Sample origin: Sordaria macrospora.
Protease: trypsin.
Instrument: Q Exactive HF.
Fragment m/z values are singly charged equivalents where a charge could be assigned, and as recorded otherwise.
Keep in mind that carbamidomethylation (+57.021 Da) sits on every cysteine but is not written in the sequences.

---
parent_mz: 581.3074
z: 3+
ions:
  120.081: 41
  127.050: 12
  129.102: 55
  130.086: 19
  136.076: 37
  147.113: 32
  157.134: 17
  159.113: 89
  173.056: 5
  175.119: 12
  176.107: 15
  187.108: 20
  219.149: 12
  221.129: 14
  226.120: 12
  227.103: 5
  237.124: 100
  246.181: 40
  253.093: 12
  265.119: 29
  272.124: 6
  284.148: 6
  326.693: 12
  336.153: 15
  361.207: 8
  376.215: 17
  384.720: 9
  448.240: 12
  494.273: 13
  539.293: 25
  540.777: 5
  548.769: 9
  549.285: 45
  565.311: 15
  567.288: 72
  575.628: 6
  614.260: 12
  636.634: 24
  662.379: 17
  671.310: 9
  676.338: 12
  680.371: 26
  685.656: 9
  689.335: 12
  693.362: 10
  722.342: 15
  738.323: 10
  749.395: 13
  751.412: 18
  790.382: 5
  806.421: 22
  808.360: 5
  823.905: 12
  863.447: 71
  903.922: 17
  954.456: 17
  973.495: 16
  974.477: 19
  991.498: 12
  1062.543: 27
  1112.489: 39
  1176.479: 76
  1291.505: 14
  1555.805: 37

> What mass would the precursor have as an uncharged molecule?
1740.900 Da; that is (m/z − 1.00728) times 3.

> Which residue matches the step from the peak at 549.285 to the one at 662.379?
Difference 113.094, in line with leucine or isoleucine (L/I) (residue mass 113.084).

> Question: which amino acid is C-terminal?
The residue is lysine (K).

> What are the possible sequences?
SVKDHIAQGGSLTSDVK
Est. probability: 0.99
Runners-up: nothing close

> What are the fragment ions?
129.102 y1-H2O | 130.086 y1-NH3 | 147.113 y1 | 159.113 a2 | 187.108 b2 | 246.181 y2 | 253.093 int(DH) | 284.148 b5++ | 361.207 y3 | 448.240 y4 | 494.273 int(KDHI) | 539.293 a5 | 540.777 b11++ | 549.285 y5 | 567.288 b5 | 575.628 parent-NH3+++ | 662.379 y6 | 680.371 b6 | 749.395 y7 | 751.412 b7 | 806.421 y8 | 863.447 y9 | 973.495 y10-H2O | 974.477 y10-NH3 | 991.498 y10 | 1062.543 y11 | 1555.805 y15